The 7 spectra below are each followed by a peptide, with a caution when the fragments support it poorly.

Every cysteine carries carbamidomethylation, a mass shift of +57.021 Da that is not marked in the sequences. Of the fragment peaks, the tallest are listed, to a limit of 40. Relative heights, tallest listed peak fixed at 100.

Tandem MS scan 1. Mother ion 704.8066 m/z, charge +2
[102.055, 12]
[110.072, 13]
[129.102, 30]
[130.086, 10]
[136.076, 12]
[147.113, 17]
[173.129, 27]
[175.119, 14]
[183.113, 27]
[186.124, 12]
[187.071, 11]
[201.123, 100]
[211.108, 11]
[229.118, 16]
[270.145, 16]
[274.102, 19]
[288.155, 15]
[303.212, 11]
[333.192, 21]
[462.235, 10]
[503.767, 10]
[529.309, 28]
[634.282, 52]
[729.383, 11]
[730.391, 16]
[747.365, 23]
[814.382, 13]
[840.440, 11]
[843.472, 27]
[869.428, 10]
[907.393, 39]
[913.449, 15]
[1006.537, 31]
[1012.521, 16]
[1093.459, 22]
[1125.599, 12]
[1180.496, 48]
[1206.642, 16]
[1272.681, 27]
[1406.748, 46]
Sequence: EVSGECLGDEWK
Certainty: almost certain
Explained peaks: 102.055 -> a1 | 129.102 -> y1-H2O | 130.086 -> y1-NH3 | 147.113 -> y1 | 187.071 -> internal-GE | 201.123 -> a2 | 211.108 -> b2-H2O | 229.118 -> b2 | 274.102 -> internal-SGE | 288.155 -> a3 | 333.192 -> y2 | 462.235 -> y3 | 634.282 -> y5 | 747.365 -> y6 | 907.393 -> y7 | 1093.459 -> y9 | 1180.496 -> y10

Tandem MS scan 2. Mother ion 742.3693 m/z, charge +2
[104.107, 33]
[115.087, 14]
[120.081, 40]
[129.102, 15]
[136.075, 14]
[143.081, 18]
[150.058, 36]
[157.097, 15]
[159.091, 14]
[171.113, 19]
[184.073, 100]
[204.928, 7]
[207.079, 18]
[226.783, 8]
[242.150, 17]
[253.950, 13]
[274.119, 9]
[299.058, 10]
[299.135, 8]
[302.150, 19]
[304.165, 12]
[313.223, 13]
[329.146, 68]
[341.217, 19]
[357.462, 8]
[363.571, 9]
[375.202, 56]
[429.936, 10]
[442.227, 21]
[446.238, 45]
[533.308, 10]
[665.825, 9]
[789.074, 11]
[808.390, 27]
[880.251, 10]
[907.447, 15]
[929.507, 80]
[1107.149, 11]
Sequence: [Carbamyl]-IFAAMVSSMDGAIK
Certainty: about even
Explained peaks: 120.081 -> imm. F | 129.102 -> a1 | 157.097 -> b1 | 242.150 -> internal-GAI | 274.119 -> internal-AAM | 302.150 -> internal-AMV | 304.165 -> b2 | 313.223 -> y3-H2O | 375.202 -> b3 | 446.238 -> b4 | 808.390 -> y8 | 907.447 -> y9

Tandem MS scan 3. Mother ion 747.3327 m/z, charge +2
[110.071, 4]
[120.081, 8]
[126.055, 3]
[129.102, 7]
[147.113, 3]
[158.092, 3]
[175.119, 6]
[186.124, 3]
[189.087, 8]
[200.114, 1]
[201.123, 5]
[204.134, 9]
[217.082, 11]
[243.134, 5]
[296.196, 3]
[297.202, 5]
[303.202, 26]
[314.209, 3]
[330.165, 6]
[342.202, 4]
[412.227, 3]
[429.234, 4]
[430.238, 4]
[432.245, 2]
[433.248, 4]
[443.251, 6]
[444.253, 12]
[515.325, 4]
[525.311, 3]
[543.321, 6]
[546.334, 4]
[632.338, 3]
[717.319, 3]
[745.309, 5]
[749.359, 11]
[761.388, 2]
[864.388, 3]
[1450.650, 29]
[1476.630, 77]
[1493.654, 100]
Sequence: [Carbamyl]-RGCNVDINEMSR
Certainty: about even
Explained peaks: 158.092 -> y1-NH3 | 175.119 -> y1 | 200.114 -> b1 | 745.309 -> b6 | 749.359 -> y6 | 864.388 -> y7 | 1493.654 -> parent

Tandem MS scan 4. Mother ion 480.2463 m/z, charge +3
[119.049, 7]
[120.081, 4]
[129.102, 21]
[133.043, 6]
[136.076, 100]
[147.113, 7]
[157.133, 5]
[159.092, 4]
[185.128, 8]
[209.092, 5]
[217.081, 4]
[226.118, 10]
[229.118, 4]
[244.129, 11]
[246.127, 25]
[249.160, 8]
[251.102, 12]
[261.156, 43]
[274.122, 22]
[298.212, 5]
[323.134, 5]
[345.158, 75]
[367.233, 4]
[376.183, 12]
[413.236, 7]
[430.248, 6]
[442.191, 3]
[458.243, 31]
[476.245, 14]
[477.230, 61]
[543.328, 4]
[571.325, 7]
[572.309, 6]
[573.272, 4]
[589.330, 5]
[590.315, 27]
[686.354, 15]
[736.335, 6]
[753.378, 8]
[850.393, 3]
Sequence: CLALLDYLTN[Deamidated]NK
Certainty: almost certain
Explained peaks: 129.102 -> y1-H2O | 133.043 -> a1 | 136.076 -> imm. Y | 147.113 -> y1 | 157.133 -> internal-LA-CO | 185.128 -> internal-LA | 217.081 -> internal-TN[Deamidated] | 229.118 -> internal-LD | 244.129 -> y2-NH3 | 246.127 -> a2 | 261.156 -> y2 | 274.122 -> b2 | 298.212 -> internal-LAL | 345.158 -> b3 | 376.183 -> y3 | 430.248 -> a4 | 458.243 -> b4 | 477.230 -> y4 | 543.328 -> a5 | 571.325 -> b5 | 572.309 -> y5-H2O | 590.315 -> y5 | 686.354 -> b6 | 753.378 -> y6 | 850.393 -> y7-H2O

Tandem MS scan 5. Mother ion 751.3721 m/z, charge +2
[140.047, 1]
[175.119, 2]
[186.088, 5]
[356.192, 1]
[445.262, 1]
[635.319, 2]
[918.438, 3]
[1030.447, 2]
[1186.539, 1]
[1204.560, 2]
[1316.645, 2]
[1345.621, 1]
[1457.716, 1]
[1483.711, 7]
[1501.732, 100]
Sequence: ANIGVENTEENRR
Certainty: highly likely
Explained peaks: 175.119 -> y1 | 186.088 -> b2 | 356.192 -> b4 | 445.262 -> y3 | 918.438 -> y7 | 1030.447 -> y8-NH3 | 1186.539 -> y10-NH3 | 1316.645 -> y11 | 1501.732 -> parent

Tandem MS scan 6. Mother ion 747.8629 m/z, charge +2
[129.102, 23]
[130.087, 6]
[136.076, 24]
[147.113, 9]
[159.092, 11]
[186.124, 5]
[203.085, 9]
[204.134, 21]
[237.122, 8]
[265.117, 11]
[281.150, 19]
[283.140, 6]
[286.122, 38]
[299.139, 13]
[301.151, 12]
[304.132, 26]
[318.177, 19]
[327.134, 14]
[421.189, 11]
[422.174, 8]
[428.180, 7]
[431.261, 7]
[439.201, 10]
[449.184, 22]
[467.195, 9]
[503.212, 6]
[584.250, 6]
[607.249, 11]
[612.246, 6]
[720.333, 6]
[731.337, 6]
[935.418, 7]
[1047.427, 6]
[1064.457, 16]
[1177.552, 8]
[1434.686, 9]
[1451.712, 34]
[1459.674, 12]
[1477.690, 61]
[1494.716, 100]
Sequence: [Carbamyl]-YREDITNELNGK
Certainty: more likely than not
Explained peaks: 129.102 -> y1-H2O | 130.087 -> y1-NH3 | 136.076 -> imm. Y | 147.113 -> y1 | 186.124 -> y2-H2O | 204.134 -> y2 | 301.151 -> y3-NH3 | 318.177 -> y3 | 431.261 -> y4 | 607.249 -> b4 | 720.333 -> b5 | 935.418 -> b7 | 1047.427 -> b8-NH3 | 1064.457 -> b8 | 1177.552 -> b9 | 1494.716 -> parent

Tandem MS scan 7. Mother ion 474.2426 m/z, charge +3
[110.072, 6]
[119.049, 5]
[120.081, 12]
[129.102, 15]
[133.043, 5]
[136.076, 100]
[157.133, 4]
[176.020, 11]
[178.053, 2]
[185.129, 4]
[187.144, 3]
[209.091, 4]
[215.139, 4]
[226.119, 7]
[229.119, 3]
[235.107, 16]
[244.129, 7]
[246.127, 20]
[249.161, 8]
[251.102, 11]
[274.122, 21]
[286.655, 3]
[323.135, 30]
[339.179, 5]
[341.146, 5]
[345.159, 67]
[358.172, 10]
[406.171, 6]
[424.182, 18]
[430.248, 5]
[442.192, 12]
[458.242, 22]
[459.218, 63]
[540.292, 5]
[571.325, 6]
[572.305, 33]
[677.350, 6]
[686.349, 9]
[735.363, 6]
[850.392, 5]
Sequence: CLALLDYLTNN[Ammonia-loss]K
Certainty: more likely than not
Could also be: CLALLDYLTN[Ammonia-loss]NK (less likely)
Localization is not certain.
Explained peaks, assuming the first: 129.102 -> y1-H2O | 133.043 -> a1 | 136.076 -> imm. Y | 157.133 -> internal-LA-CO | 185.129 -> internal-LA | 187.144 -> internal-LT-CO | 215.139 -> internal-LT | 226.119 -> y2-H2O | 229.119 -> internal-LD | 244.129 -> y2 | 246.127 -> a2 | 274.122 -> b2 | 286.655 -> y5++ | 341.146 -> y3-NH3 | 345.159 -> b3 | 358.172 -> y3 | 430.248 -> a4 | 442.192 -> y4-NH3 | 458.242 -> b4 | 459.218 -> y4 | 571.325 -> b5 | 572.305 -> y5 | 686.349 -> b6 | 735.363 -> y6 | 850.392 -> y7

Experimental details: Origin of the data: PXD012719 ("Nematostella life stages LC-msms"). The sample is from Nematostella vectensis. The digesting enzyme was trypsin. The measurements were made on Q Exactive. Note that fragments of known charge are reported as if singly charged.